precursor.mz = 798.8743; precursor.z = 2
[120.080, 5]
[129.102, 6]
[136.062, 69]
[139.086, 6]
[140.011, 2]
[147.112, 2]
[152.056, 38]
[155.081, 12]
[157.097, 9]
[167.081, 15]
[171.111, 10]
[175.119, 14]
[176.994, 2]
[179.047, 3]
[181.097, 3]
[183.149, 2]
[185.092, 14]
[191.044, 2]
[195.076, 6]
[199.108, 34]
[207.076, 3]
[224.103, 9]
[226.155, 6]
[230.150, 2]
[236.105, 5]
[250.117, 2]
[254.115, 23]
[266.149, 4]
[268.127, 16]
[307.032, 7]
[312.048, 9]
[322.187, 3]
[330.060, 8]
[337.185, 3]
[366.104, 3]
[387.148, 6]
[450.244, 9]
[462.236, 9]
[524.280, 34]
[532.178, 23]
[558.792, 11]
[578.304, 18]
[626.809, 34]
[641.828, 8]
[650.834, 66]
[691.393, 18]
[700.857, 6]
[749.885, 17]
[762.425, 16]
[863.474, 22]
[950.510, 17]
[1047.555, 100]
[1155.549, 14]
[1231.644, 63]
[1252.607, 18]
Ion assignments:
- y1 +R, 175.119
- y2 +F, 322.187
- y3 +Q, 450.244
- y4 +Q, 578.304
- y5 +L, 691.393
- y6 +A, 762.425
- y7 +T, 863.474
- y8 +S, 950.510
- y9 +P, 1047.555
- y9++, 524.280
- y11 +PS, 1231.644
- b2 +TP, 199.108
- b3 +S[+79.9663], 366.104
- y10-H2O++, 558.792
- y12-H3PO4++, 650.834
- b2-H2O, 181.097
- b3-H3PO4, 268.127
- b5-H2O, 532.178
- a2, 171.111
- prec-H3PO4++, 749.885
- int. PS-CO, 157.097
- int. PS-H2O, 167.081
- int. PS, 185.092
- immonium F, 120.080
Candidate: TPS[+79.9663]PSPSTALQQFR, probability 99%
Modified residues: phosphorylation on S3
Calculated monoisotopic mass: 1595.7345 Da
Error: -0.3 ppm
Explained intensity: 62%
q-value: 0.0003
Residues whose order the peaks leave open: T1-P2, P4-S5

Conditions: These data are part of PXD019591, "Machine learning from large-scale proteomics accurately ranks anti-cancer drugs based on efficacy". The biological material was derived from Homo sapiens. The sample: material: cancer cell line. Digestion protease: trypsin. Analysis was carried out on Q Exactive Plus.